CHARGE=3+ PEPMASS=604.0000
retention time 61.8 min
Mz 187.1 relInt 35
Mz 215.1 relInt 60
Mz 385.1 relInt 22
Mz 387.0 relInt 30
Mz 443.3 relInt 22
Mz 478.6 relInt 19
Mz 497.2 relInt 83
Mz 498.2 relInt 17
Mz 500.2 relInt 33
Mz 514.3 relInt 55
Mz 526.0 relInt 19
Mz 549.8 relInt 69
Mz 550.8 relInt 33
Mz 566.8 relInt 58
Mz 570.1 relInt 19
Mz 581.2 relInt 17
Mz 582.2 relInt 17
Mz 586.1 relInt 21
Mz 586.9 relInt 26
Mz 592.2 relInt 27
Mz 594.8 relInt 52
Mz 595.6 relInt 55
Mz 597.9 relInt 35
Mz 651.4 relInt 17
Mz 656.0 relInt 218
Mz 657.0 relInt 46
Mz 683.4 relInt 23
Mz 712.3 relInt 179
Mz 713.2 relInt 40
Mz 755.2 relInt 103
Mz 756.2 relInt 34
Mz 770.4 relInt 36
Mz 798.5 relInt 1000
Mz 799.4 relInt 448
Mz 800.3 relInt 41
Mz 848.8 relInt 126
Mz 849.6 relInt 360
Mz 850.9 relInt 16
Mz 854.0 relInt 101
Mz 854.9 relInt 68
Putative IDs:
  ITGDIVLAAAYAHELPR [99%]
Modifications: none
Chemical formula: C82H132N22O24
Monoisotopic mass: 1808.9785 Da
Precursor error: -0.2 ppm
Explained intensity: 52%
Bonds covered: 7 of 16
Peak annotations:
* 187.1 = a2
* 215.1 = b2
* 385.1 = y3
* 387.0 = b4
* 443.3 = y7^2
* 497.2 = y4-NH3
* 498.2 = y4-NH3+i
* 500.2 = b5
* 549.8 = y10^2
* 656.0 = y12^2
* 712.3 = b7 or y13^2
* 798.5 = y15^2
* 848.8 = y16^2

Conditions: The protease here was trypsin. Precursors were fragmented using CID. Fragment m/z values are accurate only to about 0.5.